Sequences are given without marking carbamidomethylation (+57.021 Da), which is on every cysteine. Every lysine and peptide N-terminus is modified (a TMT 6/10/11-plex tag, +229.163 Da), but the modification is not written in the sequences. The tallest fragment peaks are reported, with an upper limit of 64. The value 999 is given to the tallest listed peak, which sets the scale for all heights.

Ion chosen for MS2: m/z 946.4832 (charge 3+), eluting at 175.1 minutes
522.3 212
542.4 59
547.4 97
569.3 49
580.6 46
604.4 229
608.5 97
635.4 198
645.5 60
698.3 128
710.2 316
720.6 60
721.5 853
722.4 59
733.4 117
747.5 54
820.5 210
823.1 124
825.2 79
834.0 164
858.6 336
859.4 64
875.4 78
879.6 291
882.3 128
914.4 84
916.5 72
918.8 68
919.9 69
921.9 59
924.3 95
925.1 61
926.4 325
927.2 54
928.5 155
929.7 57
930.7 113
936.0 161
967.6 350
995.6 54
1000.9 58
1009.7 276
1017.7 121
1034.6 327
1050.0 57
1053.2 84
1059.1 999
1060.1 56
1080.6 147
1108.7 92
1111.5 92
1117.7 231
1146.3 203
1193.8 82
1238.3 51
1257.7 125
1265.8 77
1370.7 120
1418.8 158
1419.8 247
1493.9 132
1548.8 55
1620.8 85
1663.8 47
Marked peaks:
547.4 → y_5
604.4 → y_6
733.4 → y_7
820.5 → y_8
967.6 → y_9
1080.6 → y_10
1193.8 → y_11
1419.8 → y_13
1548.8 → y_14
1663.8 → y_15
882.3 → y_16++
1059.1 → y_19++
608.5 → b_3
721.5 → b_4
645.5 → b_9++
1418.8 → b_10
823.1 → b_12++
879.6 → b_13++
936.0 → b_14++
1009.7 → b_15++
1053.2 → b_16++
1117.7 → b_17++
1146.3 → b_18++
1238.3 → b_20++
1050.0 → y_19-H2O++
1108.7 → b_17-H2O++
710.2 → b_10++ or y_13++
722.4 → b_4 13C
Best hit: QHLLPPCVDEPELLFSEGPSTSR (confidence 99%)
Precursor mass error: +0.3 ppm
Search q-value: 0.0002
Protein match: Forkhead box protein M1 (FOXM1, Q08050)
Residues: 548-570
Precursor neutral mass: 2836.428 Da
Residues the ladder does not order: Q1-L3, P5-C7, P11-E12, P19-S20, T21-R23

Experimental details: Species of origin: Homo sapiens. Sample conditions: run type: fraction series; strain: Jurkat; material: cells; health: T-cell acute lymphoblastic leukemia cell line; time: 4 hours; tmt channels: vehicle (DMSO) x3, ALV1 1 µM, ALV2 1 µM; fraction: 18. Protease for the digest: trypsin. Fragment spectra were generated by CID and measured on Orbitrap Fusion Lumos. Fragment masses are of low resolution, good to about 0.5 m/z.